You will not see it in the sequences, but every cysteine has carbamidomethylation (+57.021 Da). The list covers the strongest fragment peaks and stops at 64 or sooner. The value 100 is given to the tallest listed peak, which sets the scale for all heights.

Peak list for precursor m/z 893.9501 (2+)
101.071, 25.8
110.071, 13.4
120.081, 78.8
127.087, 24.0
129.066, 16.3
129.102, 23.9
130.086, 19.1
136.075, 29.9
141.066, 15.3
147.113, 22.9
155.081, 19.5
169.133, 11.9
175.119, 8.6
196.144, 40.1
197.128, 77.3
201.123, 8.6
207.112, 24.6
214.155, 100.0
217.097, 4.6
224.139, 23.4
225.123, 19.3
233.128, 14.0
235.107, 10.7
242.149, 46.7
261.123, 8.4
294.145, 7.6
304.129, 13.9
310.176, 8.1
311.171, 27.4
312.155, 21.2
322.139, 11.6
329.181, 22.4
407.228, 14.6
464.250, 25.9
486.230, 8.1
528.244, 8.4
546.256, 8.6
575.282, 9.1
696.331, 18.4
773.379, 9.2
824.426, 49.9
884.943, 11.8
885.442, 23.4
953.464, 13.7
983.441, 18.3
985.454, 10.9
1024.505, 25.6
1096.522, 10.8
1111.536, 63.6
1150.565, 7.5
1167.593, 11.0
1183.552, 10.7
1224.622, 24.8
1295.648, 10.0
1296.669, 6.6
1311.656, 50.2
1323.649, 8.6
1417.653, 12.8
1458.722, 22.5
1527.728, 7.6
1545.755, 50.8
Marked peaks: [(147.11, "y1"), (310.18, "y2"), (407.23, "y3"), (464.25, "y4"), (953.46, "y8"), (1024.51, "y9"), (1111.54, "y10"), (1224.62, "y11"), (1311.66, "y12"), (1458.72, "y13"), (1545.76, "y14"), (773.38, "y14^2"), (242.15, "b2"), (329.18, "b3"), (985.45, "b9"), (1323.65, "b12"), (129.10, "y1-18"), (130.09, "y1-17"), (575.28, "y5-17"), (224.14, "b2-18"), (225.12, "b2-17"), (311.17, "b3-18"), (312.16, "b3-17"), (546.26, "b5-17"), (101.07, "a1"), (214.16, "a2"), (884.94, "parent-18^2"), (885.44, "parent-17^2"), (127.09, "GP-28 internal"), (155.08, "GP internal"), (201.12, "LS internal"), (207.11, "SF-28 internal"), (217.10, "SF-18 internal"), (233.13, "PY-28 internal"), (235.11, "SF internal"), (261.12, "PY internal"), (304.13, "SFS-18 internal"), (322.14, "SFS internal"), (120.08, "immonium F"), (136.08, "immonium Y")]
Best candidate: QLSFSLSAEPIQGPYK with a sodium ion in place of a proton (+21.982 Da) (unlocalised)
Est. probability: 0.90
Alternative assignments: -
Neutral mass: 1785.886 Da

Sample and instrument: Material from Rattus norvegicus was analysed. Sample conditions: method: nanoLC-MS/MS, data-dependent acquisition, label-free. Digestion protease: trypsin.